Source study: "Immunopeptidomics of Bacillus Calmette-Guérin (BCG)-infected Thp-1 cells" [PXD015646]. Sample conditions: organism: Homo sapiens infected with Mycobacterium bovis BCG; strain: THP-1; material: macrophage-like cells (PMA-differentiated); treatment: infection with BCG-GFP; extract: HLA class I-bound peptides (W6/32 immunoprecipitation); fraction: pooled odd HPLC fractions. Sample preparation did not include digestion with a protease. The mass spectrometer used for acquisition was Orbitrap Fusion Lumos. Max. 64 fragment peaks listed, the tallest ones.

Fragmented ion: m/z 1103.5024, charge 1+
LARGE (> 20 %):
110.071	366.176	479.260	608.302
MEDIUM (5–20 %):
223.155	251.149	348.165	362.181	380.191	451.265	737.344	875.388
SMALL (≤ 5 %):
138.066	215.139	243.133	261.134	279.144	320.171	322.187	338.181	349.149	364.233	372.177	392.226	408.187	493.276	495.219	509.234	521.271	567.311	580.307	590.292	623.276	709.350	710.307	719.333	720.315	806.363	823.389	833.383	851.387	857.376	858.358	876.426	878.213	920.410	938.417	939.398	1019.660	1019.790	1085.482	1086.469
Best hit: DLHLEENSF [99%]
Calculated monoisotopic mass: 1102.4931 Da
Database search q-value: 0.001
Source protein: Zinc finger-containing ubiquitin peptidase 1 (ZUP1, Q96AP4)
Protein positions: 213-221
Precursor neutral mass: 1102.495 Da
Assignments:
immonium H	110.071
internal-LE-CO	215.139
internal-LH-CO	223.155
internal-LE	243.133
internal-LH	251.149
a3	338.181
y3-H2O	349.149
internal-HLE-H2O	362.181
internal-LHL	364.233
b3	366.176
internal-LEE	372.177
internal-HLE	380.191
a4	451.265
b4	479.260
internal-LHLE	493.276
internal-HLEE	509.234
a5	580.307
b5-H2O	590.292
b5	608.302
a6	709.350
b6-H2O	719.333
y6-H2O	720.315
b6	737.344
a7	823.389
b7-H2O	833.383
b7	851.387
y7-H2O	857.376
y7-NH3	858.358
y7	875.388
b8-H2O	920.410
b8	938.417
p-H2O	1085.482
p-NH3	1086.469